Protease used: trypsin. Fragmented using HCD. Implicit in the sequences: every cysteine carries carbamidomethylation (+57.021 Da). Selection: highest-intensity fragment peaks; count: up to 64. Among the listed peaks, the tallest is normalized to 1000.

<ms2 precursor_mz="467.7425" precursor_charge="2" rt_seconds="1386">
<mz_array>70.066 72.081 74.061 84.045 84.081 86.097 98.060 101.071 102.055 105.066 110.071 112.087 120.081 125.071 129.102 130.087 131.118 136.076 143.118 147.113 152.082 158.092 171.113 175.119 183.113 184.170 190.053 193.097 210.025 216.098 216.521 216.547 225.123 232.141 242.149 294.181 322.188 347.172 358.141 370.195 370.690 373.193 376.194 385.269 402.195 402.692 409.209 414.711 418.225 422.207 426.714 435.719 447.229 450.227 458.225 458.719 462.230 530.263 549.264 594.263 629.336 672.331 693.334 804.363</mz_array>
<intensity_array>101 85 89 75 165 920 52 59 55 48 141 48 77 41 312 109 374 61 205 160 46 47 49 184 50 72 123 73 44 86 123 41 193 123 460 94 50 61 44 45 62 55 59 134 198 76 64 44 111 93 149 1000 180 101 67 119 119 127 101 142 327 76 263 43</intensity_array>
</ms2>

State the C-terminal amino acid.
R = arginine.

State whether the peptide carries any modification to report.
Yes. Mods: oxidation on M4.

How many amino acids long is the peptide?
A total of 8 residues.

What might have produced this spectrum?
LQVM[+15.9949]ANSR
Estimated confidence: confident, 99%
Other possibilities: n/a

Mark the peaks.
175.119	y1
376.194	y3
447.229	y4
594.263	y5
693.334	y6
347.172	y6++
242.149	b2
158.092	y1-NH3
530.263	y5-CH4SO
629.336	y6-CH4SO
804.363	y7-NH3
402.195	y7-H2O++
402.692	y7-NH3++
225.123	b2-NH3
72.081	imm. V
84.045	imm. Q-NH3
86.097	imm. L/I
101.071	imm. Q
112.087	imm. R-NH3

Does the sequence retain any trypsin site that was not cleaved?
No, none.